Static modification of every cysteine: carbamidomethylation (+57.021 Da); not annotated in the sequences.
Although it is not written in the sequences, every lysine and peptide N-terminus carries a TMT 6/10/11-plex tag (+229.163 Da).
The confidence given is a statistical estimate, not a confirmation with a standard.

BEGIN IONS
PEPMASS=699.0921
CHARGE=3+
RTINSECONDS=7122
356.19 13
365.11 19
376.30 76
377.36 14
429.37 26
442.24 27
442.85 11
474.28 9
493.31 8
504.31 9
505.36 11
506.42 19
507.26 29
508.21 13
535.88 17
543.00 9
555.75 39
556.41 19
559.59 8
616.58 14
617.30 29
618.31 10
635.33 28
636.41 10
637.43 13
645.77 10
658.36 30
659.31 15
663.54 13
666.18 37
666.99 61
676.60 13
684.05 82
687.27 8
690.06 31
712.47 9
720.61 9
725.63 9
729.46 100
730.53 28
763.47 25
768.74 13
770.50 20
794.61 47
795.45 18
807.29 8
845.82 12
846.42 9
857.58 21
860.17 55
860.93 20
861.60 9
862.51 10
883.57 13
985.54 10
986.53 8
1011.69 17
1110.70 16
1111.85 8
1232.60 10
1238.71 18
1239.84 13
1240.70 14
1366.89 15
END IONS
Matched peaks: 376.30 is y1+, 377.36 is y1+ 13C, 429.37 is y5++, 493.31 is y6++, 504.31 is y2+, 506.42 is b7++, 543.00 is y7++, 555.75 is b8++, 663.54 is y9++, 684.05 is b10++, 712.47 is y4-NH3+, 729.46 is y4+, 730.53 is y4+ 13C, 770.50 is b5+, 857.58 is y5+, 860.17 is b13++, 883.57 is b6+, 985.54 is y6+, 986.53 is y6+ 13C, 1011.69 is b7+, 1110.70 is b8+, 1111.85 is b8+ 13C, 1238.71 is b9+, 1239.84 is b9+ 13C, 1366.89 is b10+
Peptide matches:
* VVTIQLQVQQPQQK | high, 99%
Modifications: only the fixed ones | Elemental formula: C88[13C]8H165N23[15N]2O26 | Monoisotopic mass: 2094.2567 Da | Mass error: -1.0 ppm | Source protein: Chromodomain-helicase-DNA-binding protein 8 (CHD8, Q9HCK8) | Location: 337-350 | Neutral mass: 2094.254 Da | Order not fixed by the main ion series: V1-Q5, P11-Q12

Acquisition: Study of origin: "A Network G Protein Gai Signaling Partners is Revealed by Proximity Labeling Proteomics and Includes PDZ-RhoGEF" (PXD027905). organism=Homo sapiens. Cleaved with trypsin. Note that the data were acquired on Orbitrap Fusion with CID fragmentation. Fragments were measured at unit resolution, so match them within 0.5 m/z.